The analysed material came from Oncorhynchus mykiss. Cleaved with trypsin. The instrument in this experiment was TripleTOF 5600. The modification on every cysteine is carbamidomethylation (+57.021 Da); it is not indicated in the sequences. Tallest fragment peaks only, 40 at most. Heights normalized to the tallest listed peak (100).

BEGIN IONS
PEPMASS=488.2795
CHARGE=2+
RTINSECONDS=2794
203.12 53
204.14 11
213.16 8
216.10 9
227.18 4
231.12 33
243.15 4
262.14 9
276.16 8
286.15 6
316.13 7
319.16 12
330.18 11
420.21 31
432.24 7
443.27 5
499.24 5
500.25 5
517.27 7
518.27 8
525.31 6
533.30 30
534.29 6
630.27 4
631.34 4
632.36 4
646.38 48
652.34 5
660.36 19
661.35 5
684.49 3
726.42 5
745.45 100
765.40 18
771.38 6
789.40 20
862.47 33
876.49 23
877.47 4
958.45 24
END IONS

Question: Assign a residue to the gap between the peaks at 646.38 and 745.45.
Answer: Here the gap is 99.07, a match for valine (V) with its residue mass of 99.07.

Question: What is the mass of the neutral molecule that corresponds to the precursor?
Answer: 974.544 Da, the result of (m/z minus 1.00728) times 2.

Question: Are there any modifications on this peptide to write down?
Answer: No modification to report.

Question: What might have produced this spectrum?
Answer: VMVLITDGK - 99%

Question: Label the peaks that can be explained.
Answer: 203.12 is a2, 204.14 is y2, 227.18 is internal LI, 231.12 is b2, 319.16 is y3, 330.18 is b3, 420.21 is y4, 443.27 is b4, 533.30 is y5, 646.38 is y6, 745.45 is y7, 876.49 is y8

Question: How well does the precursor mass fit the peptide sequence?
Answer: The calculated m/z is 488.2808, so the error is -2.7 ppm.

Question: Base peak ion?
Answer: Assignment for m/z 745.45: y7, i.e. the last 7 residues (VLITDGK), charge 1+.

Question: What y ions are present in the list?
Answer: y2, y3, y4, y5, y6, y7 and y8.